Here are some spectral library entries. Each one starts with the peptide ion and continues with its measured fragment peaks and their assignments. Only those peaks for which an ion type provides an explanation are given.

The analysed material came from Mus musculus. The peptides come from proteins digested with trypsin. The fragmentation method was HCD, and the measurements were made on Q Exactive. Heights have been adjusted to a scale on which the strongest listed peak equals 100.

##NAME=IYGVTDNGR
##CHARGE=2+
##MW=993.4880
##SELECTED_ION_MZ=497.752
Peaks
mz=136.076 int=74 imm(Y)
mz=175.119 int=7 y1
mz=221.092 int=6 internal YG
mz=232.140 int=3 y2
mz=249.160 int=62 a2
mz=277.155 int=13 b2
mz=329.156 int=4 y3-NH3
mz=334.176 int=12 b3
mz=346.183 int=32 y3
mz=461.210 int=9 y4
mz=562.258 int=31 y5
mz=661.325 int=8 y6
mz=700.337 int=4 y7-H2O
mz=701.323 int=3 y7-NH3
mz=718.347 int=100 y7
mz=864.388 int=1 y8-NH3
mz=881.411 int=36 y8
$$$$
Confidence: 99%

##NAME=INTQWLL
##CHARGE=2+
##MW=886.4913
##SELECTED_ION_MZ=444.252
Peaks
mz=132.102 int=100 y1
mz=159.091 int=51 imm(W)
mz=228.134 int=52 b2
mz=245.186 int=25 y2
mz=326.147 int=13 internal NTQ-H2O
mz=329.181 int=10 b3
mz=344.156 int=27 internal NTQ
mz=416.194 int=12 internal TQW
mz=428.227 int=12 internal QWL
mz=439.230 int=29 b4-H2O
mz=457.240 int=30 b4
mz=530.234 int=28 internal NTQW
mz=626.294 int=26 b5-NH3
mz=643.317 int=47 b5
$$$$
Confidence: 95%

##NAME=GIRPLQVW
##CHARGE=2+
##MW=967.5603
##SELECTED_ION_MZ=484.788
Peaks
mz=159.092 int=23 imm(W)
mz=205.097 int=72 y1
mz=327.214 int=42 b3
mz=537.354 int=23 b5
mz=637.416 int=24 a6
mz=665.409 int=96 b6
mz=736.481 int=100 a7
mz=764.477 int=20 b7
$$$$
Confidence: 98%

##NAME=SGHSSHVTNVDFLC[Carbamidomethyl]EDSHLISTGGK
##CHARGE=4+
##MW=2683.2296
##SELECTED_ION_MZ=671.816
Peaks
mz=110.071 int=87 imm(H)
mz=120.081 int=72 imm(F)
mz=129.102 int=50 y1-H2O
mz=133.043 int=23 imm(C(cam))
mz=186.123 int=28 y2-H2O
mz=216.098 int=29 internal TN
mz=225.098 int=27 internal HS
mz=235.107 int=44 internal DF-CO
mz=261.155 int=43 y3
mz=263.102 int=39 internal DF
mz=297.125 int=71 b6²⁺
mz=346.658 int=27 b7²⁺
mz=362.204 int=25 y4
mz=369.152 int=23 b4
mz=397.185 int=48 b8²⁺
mz=449.235 int=100 y5
mz=454.204 int=46 b9²⁺
mz=562.317 int=61 y6
mz=575.229 int=29 b6-H2O
mz=593.241 int=55 b6
mz=652.302 int=62 y12²⁺
mz=675.405 int=44 y7
mz=692.302 int=26 b7
mz=1416.676 int=26 y13
$$$$
Confidence: 99%

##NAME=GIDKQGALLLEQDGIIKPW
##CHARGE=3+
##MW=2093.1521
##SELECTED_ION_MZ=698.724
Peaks
mz=143.118 int=9 a2
mz=159.092 int=24 imm(W)
mz=171.113 int=6 b2
mz=205.097 int=8 y1
mz=242.152 int=4 internal GAL
mz=286.138 int=21 b3
mz=302.151 int=100 y2
mz=392.222 int=3 b8²⁺
mz=399.223 int=10 internal DGII
mz=414.197 int=3 internal QDGI
mz=430.246 int=38 y3
mz=448.764 int=5 b9²⁺
mz=469.760 int=11 y8-H2O²⁺
mz=542.291 int=6 b5
mz=543.328 int=21 y4
mz=713.437 int=21 y6
mz=766.404 int=7 b8-NH3
mz=783.438 int=53 b8
mz=828.464 int=18 y7
mz=879.498 int=5 b9-NH3
mz=896.523 int=55 b9
mz=939.498 int=11 y8-NH3
mz=956.521 int=10 y8
mz=1009.614 int=13 b10
mz=1068.530 int=7 y9-NH3
mz=1085.566 int=6 y9
mz=1138.639 int=6 b11
$$$$
Confidence: 99%